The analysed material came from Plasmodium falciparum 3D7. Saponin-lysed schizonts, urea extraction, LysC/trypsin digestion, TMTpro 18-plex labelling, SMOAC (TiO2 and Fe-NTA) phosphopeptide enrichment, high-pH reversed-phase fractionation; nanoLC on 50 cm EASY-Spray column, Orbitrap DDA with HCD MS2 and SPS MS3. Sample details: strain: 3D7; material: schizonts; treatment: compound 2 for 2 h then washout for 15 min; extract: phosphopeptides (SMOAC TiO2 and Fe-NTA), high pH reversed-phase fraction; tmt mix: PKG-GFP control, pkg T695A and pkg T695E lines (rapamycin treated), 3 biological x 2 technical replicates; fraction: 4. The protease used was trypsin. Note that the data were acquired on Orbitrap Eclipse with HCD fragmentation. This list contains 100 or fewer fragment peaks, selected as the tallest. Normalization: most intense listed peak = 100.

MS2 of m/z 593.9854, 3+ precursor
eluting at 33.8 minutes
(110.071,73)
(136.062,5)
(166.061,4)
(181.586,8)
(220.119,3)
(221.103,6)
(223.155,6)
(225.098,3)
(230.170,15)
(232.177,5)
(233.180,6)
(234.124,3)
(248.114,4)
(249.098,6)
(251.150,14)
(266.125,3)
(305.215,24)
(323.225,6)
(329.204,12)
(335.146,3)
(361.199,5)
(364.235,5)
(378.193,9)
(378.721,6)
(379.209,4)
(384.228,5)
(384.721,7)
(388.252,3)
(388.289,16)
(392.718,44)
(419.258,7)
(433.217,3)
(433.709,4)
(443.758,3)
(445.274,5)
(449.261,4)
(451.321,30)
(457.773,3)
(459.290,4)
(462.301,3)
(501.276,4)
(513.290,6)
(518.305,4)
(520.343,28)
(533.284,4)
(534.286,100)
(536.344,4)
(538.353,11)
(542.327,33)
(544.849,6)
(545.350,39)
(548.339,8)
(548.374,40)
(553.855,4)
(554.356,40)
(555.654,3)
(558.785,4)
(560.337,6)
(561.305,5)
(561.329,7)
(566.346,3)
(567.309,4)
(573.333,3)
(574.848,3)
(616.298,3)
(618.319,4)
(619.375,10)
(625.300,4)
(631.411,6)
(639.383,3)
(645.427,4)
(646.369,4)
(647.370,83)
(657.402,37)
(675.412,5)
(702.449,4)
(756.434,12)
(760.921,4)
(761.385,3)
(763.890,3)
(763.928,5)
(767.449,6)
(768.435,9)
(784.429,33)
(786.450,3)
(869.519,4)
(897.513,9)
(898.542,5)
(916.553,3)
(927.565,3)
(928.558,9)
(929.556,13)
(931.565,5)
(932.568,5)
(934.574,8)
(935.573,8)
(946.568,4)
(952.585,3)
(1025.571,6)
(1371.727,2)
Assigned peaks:
- y1 +K(tmtpro), 451.321
- y2 +S(ph), 618.319
- y3++ +H, 378.193
- b1 +(tmtpro)-N, 419.258
- b2 +D, 534.286
- b3 +I, 647.370
- b4 +H, 784.429
- b4++, 392.718
- b5 +I, 897.513
- b5++, 449.261
- b6 +Q, 1025.571
- b6++, 513.290
- y2-H3PO4, 520.343
- y3-H3PO4, 657.402
- y3-H3PO4++, 329.204
- y4-H2O++, 433.217
- y4-NH3++, 433.709
- y5-H3PO4, 898.542
- y6-H3PO4++, 518.305
- y6-NH3++, 558.785
- y7-H3PO4++, 574.848
- a3, 619.375
- a4, 756.434
- a5, 869.519
- precursor-H3PO4+++, 561.329
- internal-IH-CO, 223.155
- internal-IH, 251.150
- internal-QH, 266.125
- internal-IHI, 364.235
- internal-HIQ, 379.209
- H immonium, 110.071
- whole tag, 305.215
First choice: (tmtpro)-NDIHIQHS(ph)K(tmtpro)
Posterior probability: 0.99
Alternatives: n/a
Modifications: a TMTpro tag on the N-terminus, phosphorylation on S8 and a TMTpro tag on K9
Formula: C62[13C]14H125N18[15N]4O24P
Backbone bonds with an ion: 8 of 8
Species: Plasmodium falciparum
Measured neutral mass: 1778.934 Da
Order taken from the database: none